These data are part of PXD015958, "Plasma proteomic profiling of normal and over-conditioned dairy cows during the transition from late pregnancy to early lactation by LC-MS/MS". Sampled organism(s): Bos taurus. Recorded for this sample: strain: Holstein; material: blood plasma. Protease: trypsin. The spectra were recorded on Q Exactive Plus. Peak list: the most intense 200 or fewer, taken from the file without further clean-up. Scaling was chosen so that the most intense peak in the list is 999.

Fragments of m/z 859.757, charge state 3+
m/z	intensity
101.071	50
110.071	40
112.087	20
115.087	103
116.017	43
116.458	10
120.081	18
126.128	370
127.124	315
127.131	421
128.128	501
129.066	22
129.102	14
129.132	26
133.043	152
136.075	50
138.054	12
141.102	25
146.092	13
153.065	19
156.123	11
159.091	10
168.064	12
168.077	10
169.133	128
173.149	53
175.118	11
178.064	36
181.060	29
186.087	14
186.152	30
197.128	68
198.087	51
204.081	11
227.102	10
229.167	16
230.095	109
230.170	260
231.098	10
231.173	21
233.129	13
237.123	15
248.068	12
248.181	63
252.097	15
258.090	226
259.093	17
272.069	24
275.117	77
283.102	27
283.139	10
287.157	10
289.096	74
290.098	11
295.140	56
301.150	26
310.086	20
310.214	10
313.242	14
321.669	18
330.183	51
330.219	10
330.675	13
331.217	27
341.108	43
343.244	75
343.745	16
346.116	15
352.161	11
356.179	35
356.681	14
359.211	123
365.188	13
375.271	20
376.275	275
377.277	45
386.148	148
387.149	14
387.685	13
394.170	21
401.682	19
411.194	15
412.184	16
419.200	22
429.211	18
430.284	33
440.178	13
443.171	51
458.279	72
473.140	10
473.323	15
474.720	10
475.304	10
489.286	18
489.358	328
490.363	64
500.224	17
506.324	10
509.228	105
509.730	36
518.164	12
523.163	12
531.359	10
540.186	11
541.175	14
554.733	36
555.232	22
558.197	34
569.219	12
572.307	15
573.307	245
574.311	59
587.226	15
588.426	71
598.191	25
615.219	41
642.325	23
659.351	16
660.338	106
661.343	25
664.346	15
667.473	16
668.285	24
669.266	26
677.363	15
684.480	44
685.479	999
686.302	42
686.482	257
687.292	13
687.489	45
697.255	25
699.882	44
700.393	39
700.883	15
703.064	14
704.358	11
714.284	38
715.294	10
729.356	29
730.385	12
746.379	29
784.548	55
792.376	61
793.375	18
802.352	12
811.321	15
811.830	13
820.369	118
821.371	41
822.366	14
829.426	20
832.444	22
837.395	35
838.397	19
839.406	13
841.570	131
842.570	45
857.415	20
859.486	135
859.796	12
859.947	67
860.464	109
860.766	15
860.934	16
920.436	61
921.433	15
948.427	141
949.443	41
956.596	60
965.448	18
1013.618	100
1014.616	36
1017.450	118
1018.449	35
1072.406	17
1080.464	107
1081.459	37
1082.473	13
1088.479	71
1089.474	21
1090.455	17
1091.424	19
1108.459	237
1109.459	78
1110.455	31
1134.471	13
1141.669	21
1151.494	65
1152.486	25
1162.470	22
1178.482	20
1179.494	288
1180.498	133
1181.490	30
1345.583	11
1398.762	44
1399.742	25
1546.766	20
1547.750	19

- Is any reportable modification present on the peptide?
  Yes, it is modified: a TMT 6/10/11-plex tag on the N-terminus, carbamidomethylation on C5, carbamidomethylation on C7, carbamidomethylation on C10, deamidation on N13 and a TMT 6/10/11-plex tag on K19.

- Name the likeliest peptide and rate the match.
  [+229.1629]-EVDSC[+57.0215]QC[+57.0215]APC[+57.0215]QGN[+0.9840]GVPVLK[+229.1629] [99%]

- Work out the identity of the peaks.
  376.275	y1
489.358	y2
588.426	y3
685.479	y4
343.244	y4++
784.548	y5
841.570	y6
956.596	y7
1013.618	y8
1141.669	y9
1398.762	y11
699.882	y11++
359.211	b1
458.279	b2
573.307	b3
660.338	b4
820.369	b5
948.427	b6
1108.459	b7
1179.494	b8
667.473	y4-H2O
642.325	b4-H2O
802.352	b5-H2O
1090.455	b7-H2O
1091.424	b7-NH3
1162.470	b8-NH3
331.217	a1
430.284	a2
792.376	a5
920.436	a6
1080.464	a7
1151.494	a8
169.133	int(VP-CO)
186.087	int(QG)
197.128	int(VP)
230.095	int(PC[+57.0215]-CO)
248.068	int(SC[+57.0215])
258.090	int(PC[+57.0215])
289.096	int(C[+57.0215]Q)
310.214	int(PVL)
346.116	int(C[+57.0215]QG)
386.148	int(PC[+57.0215]Q)
443.171	int(PC[+57.0215]QG)
558.197	int(PC[+57.0215]QGN[+0.9840])
615.219	int(PC[+57.0215]QGN[+0.9840]G)
101.071	immonium Q
133.043	immonium C(cam)
230.170	whole tag
126.128	reporter
127.124	reporter
127.131	reporter
128.128	reporter
129.132	reporter
231.098	int(PC[+57.0215]-CO) 13C
231.173	whole tag 13C
259.093	int(PC[+57.0215]) 13C
290.098	int(C[+57.0215]Q) 13C
343.745	y4++ 13C
377.277	y1 13C
387.149	int(PC[+57.0215]Q) 13C
490.363	y2 13C
574.311	b3 13C
661.343	b4 13C
686.482	y4 13C
687.489	y4 13C2
793.375	a5 13C
821.371	b5 13C
842.570	y6 13C
921.433	a6 13C
1014.616	y8 13C
1081.459	a7 13C
1109.459	b7 13C
1110.455	b7 13C2
1180.498	b8 13C

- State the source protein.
  Complement component C8 beta chain (C8B, F1N102), residues 499 to 517.

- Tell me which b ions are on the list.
  b1, b2, b3, b4, b5, b6, b7 and b8.

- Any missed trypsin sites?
  No site was missed.

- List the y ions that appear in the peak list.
  y1, y2, y3, y4, y5, y6, y7, y8, y9 and y11.